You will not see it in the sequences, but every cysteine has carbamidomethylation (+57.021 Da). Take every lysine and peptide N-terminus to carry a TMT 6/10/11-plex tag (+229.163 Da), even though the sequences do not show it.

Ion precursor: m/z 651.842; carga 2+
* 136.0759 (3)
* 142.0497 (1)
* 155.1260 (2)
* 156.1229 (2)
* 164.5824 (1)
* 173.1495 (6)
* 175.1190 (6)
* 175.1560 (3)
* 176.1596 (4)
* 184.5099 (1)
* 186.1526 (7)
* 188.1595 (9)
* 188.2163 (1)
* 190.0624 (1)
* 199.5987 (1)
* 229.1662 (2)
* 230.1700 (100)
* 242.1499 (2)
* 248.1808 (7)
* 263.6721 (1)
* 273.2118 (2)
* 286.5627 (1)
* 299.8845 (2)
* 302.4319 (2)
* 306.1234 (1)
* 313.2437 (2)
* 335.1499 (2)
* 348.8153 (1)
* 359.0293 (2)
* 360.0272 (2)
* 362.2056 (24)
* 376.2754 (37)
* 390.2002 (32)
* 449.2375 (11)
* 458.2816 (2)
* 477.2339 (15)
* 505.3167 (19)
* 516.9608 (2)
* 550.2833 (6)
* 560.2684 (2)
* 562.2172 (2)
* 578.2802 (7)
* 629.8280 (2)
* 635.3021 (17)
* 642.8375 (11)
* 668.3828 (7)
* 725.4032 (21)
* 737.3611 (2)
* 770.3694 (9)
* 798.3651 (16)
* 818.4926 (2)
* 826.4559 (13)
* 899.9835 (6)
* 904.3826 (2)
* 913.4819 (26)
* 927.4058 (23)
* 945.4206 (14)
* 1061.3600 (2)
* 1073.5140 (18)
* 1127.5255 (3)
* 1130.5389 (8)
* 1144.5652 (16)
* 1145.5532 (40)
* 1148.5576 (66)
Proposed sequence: CSTGYEK
Confidence in the match: firm
PTMs: only the fixed ones
Formula: C50[13C]8H93N11[15N]2O18S
Monoisotopic mass: 1301.6691 Da
Cleavages seen: 6 of 6
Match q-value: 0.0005
Protein: Nuclear pore complex protein Nup153 (NUP153, P49790)
Taxon: Homo sapiens
Precursor neutral mass: 1301.669 Da
Order not fixed by the main ion series: none
Peak annotations: 230.1700 -> cleaved tag | 376.2754 -> y1 | 390.2002 -> b1 | 913.4819 -> y6 | 362.2056 -> a1 | 927.4058 -> b6 | 725.4032 -> y4 | 505.3167 -> y2 | 635.3021 -> b4 | 798.3651 -> b5 | 477.2339 -> b2 | 826.4559 -> y5 | 449.2375 -> a2 | 642.8375 -> p-H2O^2+ | 770.3694 -> a5 | 578.2802 -> b3 | 668.3828 -> y3 | 550.2833 -> a3 | 136.0759 -> imm Y | 560.2684 -> b3-H2O

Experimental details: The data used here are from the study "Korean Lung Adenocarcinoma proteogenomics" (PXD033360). Species sampled: Homo sapiens. Sample conditions: material: lung tissue; clinical group: never-smoker lung adenocarcinoma without EGFR or ALK alteration; extract: tryptic peptides, high-pH reversed-phase fraction, global proteome; fraction: 12. Protein cleavage by trypsin. Tandem mass spectra were obtained on Q Exactive by means of HCD fragmentation.